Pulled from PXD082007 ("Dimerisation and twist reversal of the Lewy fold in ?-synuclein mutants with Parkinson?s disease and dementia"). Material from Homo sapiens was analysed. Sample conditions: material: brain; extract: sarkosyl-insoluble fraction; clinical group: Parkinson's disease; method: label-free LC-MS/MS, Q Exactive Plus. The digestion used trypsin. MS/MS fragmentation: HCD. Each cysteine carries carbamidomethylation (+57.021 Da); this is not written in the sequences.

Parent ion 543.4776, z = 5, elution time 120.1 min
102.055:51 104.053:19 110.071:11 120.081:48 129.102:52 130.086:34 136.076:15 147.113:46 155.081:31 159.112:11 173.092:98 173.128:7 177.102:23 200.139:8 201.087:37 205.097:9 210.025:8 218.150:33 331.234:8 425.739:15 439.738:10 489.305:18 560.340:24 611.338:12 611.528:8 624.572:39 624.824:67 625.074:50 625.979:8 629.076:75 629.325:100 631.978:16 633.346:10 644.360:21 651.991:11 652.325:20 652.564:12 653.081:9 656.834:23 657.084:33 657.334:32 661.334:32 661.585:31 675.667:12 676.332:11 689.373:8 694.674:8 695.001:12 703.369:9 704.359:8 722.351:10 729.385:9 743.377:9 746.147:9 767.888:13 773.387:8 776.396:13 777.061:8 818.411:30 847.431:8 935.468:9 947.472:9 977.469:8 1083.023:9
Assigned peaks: 147.113 (y1) | 218.150 (y2) | 331.234 (y3) | 489.305 (y5) | 560.340 (y6) | 703.369 (y13 2+) | 767.888 (y14 2+) | 818.411 (y15 2+) | 935.468 (y17 2+) | 776.396 (y21 3+) | 201.087 (b2) | 947.472 (b17 2+) | 631.978 (b17 3+) | 675.667 (b18 3+) | 129.102 (y1-H2O) | 130.086 (y1-NH3) | 200.139 (y2-H2O) | 173.092 (a2) | 102.055 (E immonium) | 104.053 (M immonium) | 110.071 (H immonium)
Top candidate: AESVGRIMPHTEARIMNMEAGTLAK (99%)
Calculated monoisotopic mass: 2712.3510 Da
Precursor mass error: +0.2 ppm
Cleavages seen: 13 of 24
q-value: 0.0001